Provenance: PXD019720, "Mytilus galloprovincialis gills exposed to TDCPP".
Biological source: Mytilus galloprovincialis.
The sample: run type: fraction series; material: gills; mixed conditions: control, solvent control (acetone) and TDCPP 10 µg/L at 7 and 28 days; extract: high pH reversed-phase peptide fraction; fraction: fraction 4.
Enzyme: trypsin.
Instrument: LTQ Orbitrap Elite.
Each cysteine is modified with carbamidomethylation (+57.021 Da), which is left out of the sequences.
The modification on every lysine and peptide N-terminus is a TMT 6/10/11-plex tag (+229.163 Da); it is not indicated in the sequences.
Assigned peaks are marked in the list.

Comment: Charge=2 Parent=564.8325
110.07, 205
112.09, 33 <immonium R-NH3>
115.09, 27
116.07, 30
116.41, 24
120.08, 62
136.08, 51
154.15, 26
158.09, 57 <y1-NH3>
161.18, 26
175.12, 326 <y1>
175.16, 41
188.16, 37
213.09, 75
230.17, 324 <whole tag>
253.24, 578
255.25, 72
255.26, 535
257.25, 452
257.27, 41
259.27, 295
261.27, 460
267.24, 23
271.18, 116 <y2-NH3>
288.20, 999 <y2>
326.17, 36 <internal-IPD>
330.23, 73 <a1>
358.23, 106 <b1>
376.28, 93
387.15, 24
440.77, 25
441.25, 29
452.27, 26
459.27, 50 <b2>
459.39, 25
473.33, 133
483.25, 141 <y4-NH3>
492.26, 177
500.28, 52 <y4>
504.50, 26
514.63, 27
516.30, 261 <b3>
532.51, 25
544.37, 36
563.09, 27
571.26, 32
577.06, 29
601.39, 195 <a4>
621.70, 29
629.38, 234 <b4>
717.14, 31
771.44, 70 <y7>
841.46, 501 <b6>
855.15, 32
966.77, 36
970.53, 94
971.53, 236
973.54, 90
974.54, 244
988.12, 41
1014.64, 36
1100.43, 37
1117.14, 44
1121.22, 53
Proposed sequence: QTGIPDLR
Est. probability: 99%
Elemental formula: C46[13C]4H86N13[15N]O15
Monoisotopic mass: 1127.6502 Da
Precursor mass error: +0.3 ppm
Share of listed intensity explained: 43%
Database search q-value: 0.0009
Taxon: Mytilus galloprovincialis
Neutral mass: 1127.650 Da
Stretches of unproven order: P5-D6